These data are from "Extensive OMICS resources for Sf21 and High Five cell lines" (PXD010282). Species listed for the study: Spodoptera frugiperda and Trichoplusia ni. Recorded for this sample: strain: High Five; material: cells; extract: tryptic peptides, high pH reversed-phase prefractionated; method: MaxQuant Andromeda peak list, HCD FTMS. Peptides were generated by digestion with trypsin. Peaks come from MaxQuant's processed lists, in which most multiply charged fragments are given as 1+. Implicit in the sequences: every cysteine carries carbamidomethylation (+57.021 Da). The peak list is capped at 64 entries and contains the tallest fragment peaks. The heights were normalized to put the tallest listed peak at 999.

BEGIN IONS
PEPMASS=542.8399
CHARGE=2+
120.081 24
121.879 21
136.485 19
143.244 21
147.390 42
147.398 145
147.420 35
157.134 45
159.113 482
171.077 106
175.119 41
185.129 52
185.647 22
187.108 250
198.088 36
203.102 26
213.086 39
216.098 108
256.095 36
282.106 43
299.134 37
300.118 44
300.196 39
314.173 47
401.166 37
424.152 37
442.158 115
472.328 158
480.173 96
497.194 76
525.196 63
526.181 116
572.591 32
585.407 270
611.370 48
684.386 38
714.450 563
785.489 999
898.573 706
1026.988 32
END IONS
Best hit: SVIAELALLR [very strong, 99%]
PTMs: none
Molecular formula: C49H89N13O14
Error: +0.0 ppm
Matched intensity: 72%
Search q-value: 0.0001
Precursor neutral mass: 1083.665 Da
Labelled peaks:
m/z 785.489: y7
m/z 898.573: y8
m/z 714.450: y6
m/z 159.113: a2
m/z 585.407: y5
m/z 187.108: b2
m/z 472.328: y4
m/z 185.129: internal IA
m/z 314.173: internal IAE
m/z 157.134: internal IA-CO
m/z 175.119: y1
m/z 300.196: b3
m/z 684.386: b7